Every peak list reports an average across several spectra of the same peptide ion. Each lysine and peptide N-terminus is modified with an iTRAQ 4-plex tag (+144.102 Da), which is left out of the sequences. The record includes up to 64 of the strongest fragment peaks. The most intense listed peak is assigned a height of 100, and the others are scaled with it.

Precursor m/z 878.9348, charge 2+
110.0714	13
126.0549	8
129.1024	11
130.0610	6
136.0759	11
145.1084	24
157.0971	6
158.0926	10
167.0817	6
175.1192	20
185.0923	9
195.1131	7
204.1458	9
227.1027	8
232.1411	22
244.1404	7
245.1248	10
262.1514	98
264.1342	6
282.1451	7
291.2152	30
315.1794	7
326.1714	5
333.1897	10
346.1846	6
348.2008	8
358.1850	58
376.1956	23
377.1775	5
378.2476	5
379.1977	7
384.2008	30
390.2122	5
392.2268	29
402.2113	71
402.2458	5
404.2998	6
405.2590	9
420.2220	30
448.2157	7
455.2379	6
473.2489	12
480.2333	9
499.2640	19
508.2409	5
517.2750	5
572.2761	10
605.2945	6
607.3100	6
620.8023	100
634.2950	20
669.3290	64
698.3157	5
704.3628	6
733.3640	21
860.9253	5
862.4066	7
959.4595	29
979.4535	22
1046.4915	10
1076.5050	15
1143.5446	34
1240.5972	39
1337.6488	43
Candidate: STSPPPSPEVWADSR [near certain]
PTMs: only the fixed ones
Molecular formula: C74[13C]3H117N20[15N]O26
Order not fixed by the main ion series: none
Fragment annotation:
110.0714	13 "unknown"
126.0549	8 "unknown"
129.1024	11 "unknown"
130.0610	6 "unknown"
136.0759	11 "unknown"
145.1084	24 "whole tag"
157.0971	6 "int. SP-28"
158.0926	10 "y1-17"
167.0817	6 "int. SP-18"
175.1192	20 "y1"
185.0923	9 "int. SP"
195.1131	7 "int. PP"
204.1458	9 "a1"
227.1027	8 "int. PE"
232.1411	22 "b1"
244.1404	7 "y2-18"
245.1248	10 "y2-17"
262.1514	98 "y2"
264.1342	6 "int. SPP-18"
282.1451	7 "int. SPP"
291.2152	30 "unknown"
315.1794	7 "b2-18"
326.1714	5 "int. PEV"
333.1897	10 "b2"
346.1846	6 "unknown"
348.2008	8 "unknown"
358.1850	58 "unknown"
376.1956	23 "unknown"
377.1775	5 "y3"
378.2476	5 "unknown"
379.1977	7 "int. SPPP"
384.2008	30 "unknown"
390.2122	5 "unknown"
392.2268	29 "a3"
402.2113	71 "b3-18"
402.2458	5 "unknown"
404.2998	6 "unknown"
405.2590	9 "unknown"
420.2220	30 "b3"
448.2157	7 "y4"
455.2379	6 "unknown"
473.2489	12 "unknown"
480.2333	9 "y8^2+"
499.2640	19 "b4-18"
508.2409	5 "int. PPSPE"
517.2750	5 "b4"
572.2761	10 "y10^2+"
605.2945	6 "int. PPPSPE"
607.3100	6 "int. PPSPEV"
620.8023	100 "y11^2+"
634.2950	20 "y5"
669.3290	64 "y12^2+"
698.3157	5 "int. PEVWAD"
704.3628	6 "unknown"
733.3640	21 "y6"
860.9253	5 "unknown"
862.4066	7 "y7"
959.4595	29 "y8"
979.4535	22 "unknown"
1046.4915	10 "y9"
1076.5050	15 "unknown"
1143.5446	34 "y10"
1240.5972	39 "y11"
1337.6488	43 "y12"

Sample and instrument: Sample: Plasmodium falciparum. The technique used to fragment the peptides was HCD.